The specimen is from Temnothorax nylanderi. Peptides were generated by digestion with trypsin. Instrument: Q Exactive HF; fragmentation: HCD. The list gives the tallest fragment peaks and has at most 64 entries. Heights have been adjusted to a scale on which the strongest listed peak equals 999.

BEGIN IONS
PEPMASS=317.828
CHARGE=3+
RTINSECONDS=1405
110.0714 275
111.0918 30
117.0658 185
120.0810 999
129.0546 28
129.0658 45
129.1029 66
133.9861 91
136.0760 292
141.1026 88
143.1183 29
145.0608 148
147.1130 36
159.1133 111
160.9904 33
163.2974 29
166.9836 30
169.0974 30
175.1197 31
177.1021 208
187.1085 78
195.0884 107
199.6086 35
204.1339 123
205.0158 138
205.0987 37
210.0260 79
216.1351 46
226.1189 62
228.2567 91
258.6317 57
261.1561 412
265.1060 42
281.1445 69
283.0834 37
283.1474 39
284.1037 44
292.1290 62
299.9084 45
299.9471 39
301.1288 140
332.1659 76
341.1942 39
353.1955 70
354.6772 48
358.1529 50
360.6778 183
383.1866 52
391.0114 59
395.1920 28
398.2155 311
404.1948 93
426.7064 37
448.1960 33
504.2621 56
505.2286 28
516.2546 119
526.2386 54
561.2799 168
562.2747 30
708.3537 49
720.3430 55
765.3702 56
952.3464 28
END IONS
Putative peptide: VSGFYH(+57.02)GK (prob. 70%)
Neutral mass: 950.462 Da
Peak identities:
110.0714	immonium H
117.0658	int(SG-28)
120.0810	immonium F
129.1029	y1-18
136.0760	immonium Y
145.0608	int(SG)
147.1130	y1
159.1133	a2
169.0974	b2-18
177.1021	int(GF-28)
187.1085	b2
199.6086	y3^2
204.1339	y2
205.0987	int(GF)
216.1351	a3
226.1189	b3-18
281.1445	y4^2
292.1290	int(SGF)
354.6772	y5^2
358.1529	int(YH(+57.02))
383.1866	y6^2
398.2155	y3
426.7064	y7^2
561.2799	y4
708.3537	y5
765.3702	y6